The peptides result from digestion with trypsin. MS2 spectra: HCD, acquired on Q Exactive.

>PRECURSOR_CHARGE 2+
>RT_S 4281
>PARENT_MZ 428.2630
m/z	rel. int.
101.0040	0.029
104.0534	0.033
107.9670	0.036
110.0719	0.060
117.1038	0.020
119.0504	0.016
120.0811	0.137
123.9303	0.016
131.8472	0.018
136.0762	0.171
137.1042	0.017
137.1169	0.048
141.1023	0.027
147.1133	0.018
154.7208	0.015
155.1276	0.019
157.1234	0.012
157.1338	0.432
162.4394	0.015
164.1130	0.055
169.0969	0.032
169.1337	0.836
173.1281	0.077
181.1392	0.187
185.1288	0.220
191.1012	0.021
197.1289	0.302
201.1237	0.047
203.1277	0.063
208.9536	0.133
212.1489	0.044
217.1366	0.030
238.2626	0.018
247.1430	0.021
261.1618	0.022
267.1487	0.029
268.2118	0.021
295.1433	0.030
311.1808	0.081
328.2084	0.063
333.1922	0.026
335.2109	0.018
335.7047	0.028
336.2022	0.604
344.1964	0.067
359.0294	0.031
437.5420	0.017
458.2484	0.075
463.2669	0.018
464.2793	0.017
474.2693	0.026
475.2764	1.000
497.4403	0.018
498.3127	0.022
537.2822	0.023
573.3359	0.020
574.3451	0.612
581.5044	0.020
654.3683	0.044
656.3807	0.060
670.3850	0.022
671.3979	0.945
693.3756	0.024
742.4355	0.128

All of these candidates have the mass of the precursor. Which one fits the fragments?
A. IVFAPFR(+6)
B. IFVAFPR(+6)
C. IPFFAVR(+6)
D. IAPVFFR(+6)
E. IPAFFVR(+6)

IAPVFFR(+6), listed as D.

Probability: 99%
Matched peaks: y(1) +R(+6) 181.14; y(2) +F 328.21; y(3) +F 475.28; y(4) +V 574.35; y(5) +P 671.40; y(5) 2+ 336.20; y(6) +A 742.44; b(2) +IA 185.13; y(1)-NH3 164.11; y(2)-NH3 311.18; y(3)-NH3 458.25; y(5)-NH3 654.37; a(2) 157.13; AP-CO internal 141.10; AP internal 169.10; PV-CO internal 169.13; PV internal 197.13; VF internal 247.14; FF-CO internal 267.15; FF internal 295.14; PVF internal 344.20; immonium F 120.08